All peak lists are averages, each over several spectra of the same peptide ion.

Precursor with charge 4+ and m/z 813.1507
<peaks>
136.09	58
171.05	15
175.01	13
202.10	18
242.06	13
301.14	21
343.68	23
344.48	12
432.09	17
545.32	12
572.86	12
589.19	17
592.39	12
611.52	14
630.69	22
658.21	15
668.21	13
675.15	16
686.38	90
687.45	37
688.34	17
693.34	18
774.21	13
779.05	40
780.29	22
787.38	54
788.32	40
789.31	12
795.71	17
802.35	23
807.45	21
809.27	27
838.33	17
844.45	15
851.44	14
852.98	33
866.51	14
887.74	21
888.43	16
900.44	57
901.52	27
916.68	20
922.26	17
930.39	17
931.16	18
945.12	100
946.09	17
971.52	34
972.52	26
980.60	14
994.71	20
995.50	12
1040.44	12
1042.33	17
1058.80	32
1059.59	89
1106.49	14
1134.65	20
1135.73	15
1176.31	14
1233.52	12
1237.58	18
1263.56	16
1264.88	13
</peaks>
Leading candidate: SNFDGKNHDTGVSPVFAGGVEYAITPEIATR
Confidence in the match: strong
Modifications: none
Chemical formula: C143H217N39O48
Theoretical neutral mass: 3248.5738 Da
Share of listed intensity explained: 35%
Backbone bonds with an ion: 8 of 30
Order taken from the database: S1-N2, F3-V20, A23-I24, E27-T30
Peak assignments: 686.38 (y6+); 136.09 (immonium Y); 900.44 (y8+ or b8+); 787.38 (y7+); 687.45 (y6+ isotope); 971.52 (y9+); 1058.80 (b21++); 972.52 (y9+ isotope); 343.68 (y6++); 887.74 (b17++ or b26+++); 1134.65 (y10+); 202.10 (b2+); 589.19 (y5+); 1263.56 (y11+); 1135.73 (y10+ isotope); 980.60 (y19-H2O++); 175.01 (y1+)

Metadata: The sample was obtained from Escherichia coli. Fragmentation mode: HCD. Expect fragment mass errors of up to 0.5 m/z.